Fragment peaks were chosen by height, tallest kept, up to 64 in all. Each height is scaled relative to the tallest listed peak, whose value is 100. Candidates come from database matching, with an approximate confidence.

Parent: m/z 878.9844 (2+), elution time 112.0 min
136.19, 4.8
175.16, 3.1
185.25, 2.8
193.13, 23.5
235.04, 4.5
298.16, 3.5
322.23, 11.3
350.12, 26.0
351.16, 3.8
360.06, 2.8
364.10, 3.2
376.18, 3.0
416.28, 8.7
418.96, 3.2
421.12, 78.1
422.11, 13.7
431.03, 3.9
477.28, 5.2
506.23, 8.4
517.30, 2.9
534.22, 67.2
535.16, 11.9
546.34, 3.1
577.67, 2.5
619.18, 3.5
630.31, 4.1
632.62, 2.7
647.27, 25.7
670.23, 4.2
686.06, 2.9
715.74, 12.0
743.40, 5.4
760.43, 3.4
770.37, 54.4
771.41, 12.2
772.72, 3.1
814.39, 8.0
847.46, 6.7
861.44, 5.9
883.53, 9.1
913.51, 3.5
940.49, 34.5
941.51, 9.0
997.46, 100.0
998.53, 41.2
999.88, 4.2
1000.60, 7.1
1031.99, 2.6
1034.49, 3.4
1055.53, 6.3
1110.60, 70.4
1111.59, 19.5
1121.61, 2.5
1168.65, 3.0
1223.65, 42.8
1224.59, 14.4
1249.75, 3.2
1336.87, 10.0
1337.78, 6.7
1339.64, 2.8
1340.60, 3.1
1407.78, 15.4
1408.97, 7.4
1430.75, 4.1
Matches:
1. (+57.02)-YEALLLGGLPQEGLAR	55%
2. YE(+57.02)ALLLGGLPQEGLAR	15%
Measured neutral mass: 1755.954 Da
Marked peaks (top candidate):
136.19	immonium Y
175.16	y1
193.13	a1
322.23	a2
350.12	b2
351.16	b2 13C
416.28	y4
421.12	b3
422.11	b3 13C
506.23	a4
534.22	b4
535.16	b4 13C
630.31	b5-NH3
647.27	b5
743.40	b6-NH3
760.43	b6
770.37	y7
771.41	y7 13C
883.53	y8
940.49	y9
941.51	y9 13C
997.46	y10
998.53	y10 13C
1110.60	y11
1111.59	y11 13C
1223.65	y12
1224.59	y12 13C
1336.87	y13
1337.78	y13 13C
1407.78	y14
1408.97	y14 13C

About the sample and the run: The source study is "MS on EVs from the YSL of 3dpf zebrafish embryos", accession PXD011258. The sample was prepared from Danio rerio. Sample conditions: material: extracellular vesicles. Digested with trypsin. Acquisition: HCD on LTQ Orbitrap. MS2 resolution: low (0.5 m/z tolerance).